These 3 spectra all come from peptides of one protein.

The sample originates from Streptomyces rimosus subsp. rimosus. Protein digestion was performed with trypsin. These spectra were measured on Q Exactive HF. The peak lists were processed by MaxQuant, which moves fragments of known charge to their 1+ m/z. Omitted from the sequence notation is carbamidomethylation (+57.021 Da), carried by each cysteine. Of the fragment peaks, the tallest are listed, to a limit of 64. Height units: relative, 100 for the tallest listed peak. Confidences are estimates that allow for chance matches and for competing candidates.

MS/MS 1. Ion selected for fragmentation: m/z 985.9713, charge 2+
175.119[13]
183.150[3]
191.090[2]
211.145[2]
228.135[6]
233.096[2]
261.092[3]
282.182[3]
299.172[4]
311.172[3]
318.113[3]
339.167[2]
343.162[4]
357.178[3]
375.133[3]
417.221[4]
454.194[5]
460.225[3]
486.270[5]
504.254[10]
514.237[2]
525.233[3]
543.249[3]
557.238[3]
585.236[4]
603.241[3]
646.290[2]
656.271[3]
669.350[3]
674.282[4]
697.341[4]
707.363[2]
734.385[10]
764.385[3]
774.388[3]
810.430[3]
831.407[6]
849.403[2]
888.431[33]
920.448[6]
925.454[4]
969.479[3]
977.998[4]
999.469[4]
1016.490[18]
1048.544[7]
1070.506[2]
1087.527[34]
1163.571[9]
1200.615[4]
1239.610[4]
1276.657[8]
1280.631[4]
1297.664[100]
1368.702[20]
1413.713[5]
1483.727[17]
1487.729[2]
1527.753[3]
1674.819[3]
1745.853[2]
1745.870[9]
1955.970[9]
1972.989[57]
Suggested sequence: MEGGLDAPIAQGGGNVSGGQR (almost certain, 99%)
Peaks accounted for:
1297.664 → y14
1087.527 → y12
888.431 → y10
1368.702 → y15
1016.490 → y11
1483.727 → y16
175.119 → y1
504.254 → y5
831.407 → y9
228.135 → internal GGL
920.448 → y20^2+
999.469 → y11-17
1200.615 → y13
343.162 → internal GGLD
417.221 → y4
585.236 → b6-18
674.282 → b7
1280.631 → y14-17
261.092 → b2
375.133 → b4
656.271 → b7-18
183.150 → internal PI-28
603.241 → b6
357.178 → internal EGGL
774.388 → y8
282.182 → internal API
318.113 → b3
646.290 → a7
1070.506 → y12-17
211.145 → internal PI
233.096 → a2

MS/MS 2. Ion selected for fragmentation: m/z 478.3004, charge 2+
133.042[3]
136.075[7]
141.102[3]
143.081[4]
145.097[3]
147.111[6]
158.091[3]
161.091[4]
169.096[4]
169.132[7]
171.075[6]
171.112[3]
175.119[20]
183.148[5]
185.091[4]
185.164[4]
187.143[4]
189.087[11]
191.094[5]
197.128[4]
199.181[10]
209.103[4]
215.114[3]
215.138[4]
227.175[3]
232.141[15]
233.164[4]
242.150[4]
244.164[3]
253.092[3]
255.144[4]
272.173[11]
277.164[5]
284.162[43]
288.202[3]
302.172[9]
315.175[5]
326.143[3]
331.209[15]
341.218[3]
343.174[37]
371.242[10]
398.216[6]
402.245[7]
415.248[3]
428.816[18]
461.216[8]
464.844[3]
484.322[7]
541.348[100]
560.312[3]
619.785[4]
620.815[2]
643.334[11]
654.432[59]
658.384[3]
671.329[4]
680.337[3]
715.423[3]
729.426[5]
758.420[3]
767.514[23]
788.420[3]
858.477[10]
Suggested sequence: STLLGLVPR (almost certain, 99%)
Peaks accounted for:
541.348 → y5
654.432 → y6
284.162 → b3-18
767.514 → y7
175.119 → y1
189.087 → b2
272.173 → y2
199.181 → internal LL-28
371.242 → y3
302.172 → b3
169.132 → internal VP-28
484.322 → y4
171.075 → b2-18
215.138 → internal TL
255.144 → y2-17
197.128 → internal VP
161.091 → a2
187.143 → internal TL-28
227.175 → internal LL
171.112 → internal LG
158.091 → y1-17

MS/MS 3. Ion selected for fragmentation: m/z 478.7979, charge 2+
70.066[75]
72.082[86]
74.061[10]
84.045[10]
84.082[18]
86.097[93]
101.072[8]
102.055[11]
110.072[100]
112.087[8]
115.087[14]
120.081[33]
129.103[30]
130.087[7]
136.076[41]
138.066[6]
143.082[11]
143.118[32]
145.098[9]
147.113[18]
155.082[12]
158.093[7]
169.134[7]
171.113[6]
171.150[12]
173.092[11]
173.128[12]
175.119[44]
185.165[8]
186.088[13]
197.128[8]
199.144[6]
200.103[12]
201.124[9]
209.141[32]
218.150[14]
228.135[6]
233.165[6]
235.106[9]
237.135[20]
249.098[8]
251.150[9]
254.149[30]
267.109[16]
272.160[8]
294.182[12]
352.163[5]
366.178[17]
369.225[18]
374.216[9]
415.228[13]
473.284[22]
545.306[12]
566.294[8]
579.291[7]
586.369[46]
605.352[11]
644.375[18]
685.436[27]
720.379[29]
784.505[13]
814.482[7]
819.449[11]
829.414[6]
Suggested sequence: ATVVIVAQR (almost certain, 99%)
Peaks accounted for:
86.097 → imm(L/I)
72.082 → imm(V)
586.369 → y5
175.119 → y1
254.149 → b3-18
685.436 → y6
473.284 → y4
784.505 → y7
155.082 → b2-18
173.092 → b2
84.045 → imm(Q-17)
74.061 → imm(T)
374.216 → y3
145.098 → a2
272.160 → b3
112.087 → imm(R-17)
101.072 → imm(Q)
158.093 → y1-17

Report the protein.
ABC transporter ATP-binding protein (SRIMR7_16585, A0ABY3Z148).

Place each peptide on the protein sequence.
STLLGLVPR (362-370), MEGGLDAPIAQGGGNVSGGQR (444-464), ATVVIVAQR (508-516).

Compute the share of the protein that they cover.
Sequence coverage is 7% (39 of 564 residues).